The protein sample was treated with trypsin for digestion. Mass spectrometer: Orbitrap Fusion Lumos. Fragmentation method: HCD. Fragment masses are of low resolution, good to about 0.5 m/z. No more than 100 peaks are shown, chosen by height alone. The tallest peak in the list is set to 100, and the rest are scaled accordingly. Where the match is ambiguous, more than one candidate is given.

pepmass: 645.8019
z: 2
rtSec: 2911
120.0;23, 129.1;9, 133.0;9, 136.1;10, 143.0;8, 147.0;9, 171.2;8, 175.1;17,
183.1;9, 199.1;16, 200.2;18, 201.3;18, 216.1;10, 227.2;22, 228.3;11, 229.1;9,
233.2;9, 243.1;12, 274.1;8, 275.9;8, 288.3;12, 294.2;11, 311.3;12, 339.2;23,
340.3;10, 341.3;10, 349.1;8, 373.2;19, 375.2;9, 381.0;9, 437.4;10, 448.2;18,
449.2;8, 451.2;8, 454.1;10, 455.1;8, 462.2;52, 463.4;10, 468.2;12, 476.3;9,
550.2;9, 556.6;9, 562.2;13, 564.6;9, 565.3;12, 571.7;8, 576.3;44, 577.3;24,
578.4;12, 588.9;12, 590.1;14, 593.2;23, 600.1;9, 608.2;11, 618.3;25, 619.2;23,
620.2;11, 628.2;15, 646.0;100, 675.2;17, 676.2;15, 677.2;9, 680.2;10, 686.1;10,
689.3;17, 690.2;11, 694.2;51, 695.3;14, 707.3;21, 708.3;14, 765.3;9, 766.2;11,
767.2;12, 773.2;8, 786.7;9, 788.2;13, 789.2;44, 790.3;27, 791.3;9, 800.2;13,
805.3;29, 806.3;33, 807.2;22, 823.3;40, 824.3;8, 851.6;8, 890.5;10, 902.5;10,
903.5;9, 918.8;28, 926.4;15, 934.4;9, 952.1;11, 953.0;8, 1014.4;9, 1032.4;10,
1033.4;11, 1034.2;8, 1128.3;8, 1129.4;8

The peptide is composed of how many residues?
11 residues.

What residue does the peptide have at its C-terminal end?
The residue is arginine (R).

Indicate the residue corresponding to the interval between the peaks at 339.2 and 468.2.
The residue mass of glutamate (E) is 129.0, which matches the gap of 129.0.

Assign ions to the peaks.
| m/z | ion |
|---|---|
| 175.1 | y1 |
| 375.2 | y3 |
| 462.2 | y4 |
| 593.2 | y5 |
| 694.2 | y6 |
| 823.3 | y7 |
| 339.2 | b3 |
| 468.2 | b4 |
| 451.2 | b4-NH3 |
| 680.2 | b6-H2O |
| 288.3 | y2 or y5-H2O^2+ |
| 463.4 | y4 iso1 |
| 695.3 | y6 iso1 |
| 824.3 | y7 iso1 |

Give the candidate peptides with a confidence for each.
(pyro)-QNLEETMSSLR, probability 99%

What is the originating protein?
Neuron navigator 1 (NAV1, Q8NEY1, Homo sapiens), residues 270 to 280 (not unique: other genes encoding it, 2).

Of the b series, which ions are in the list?
b3 and b4.

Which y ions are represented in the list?
y1, y3, y4, y5, y6 and y7.

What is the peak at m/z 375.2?
m/z 375.2 = y3; the last 3 residues (SLR), charge 1+.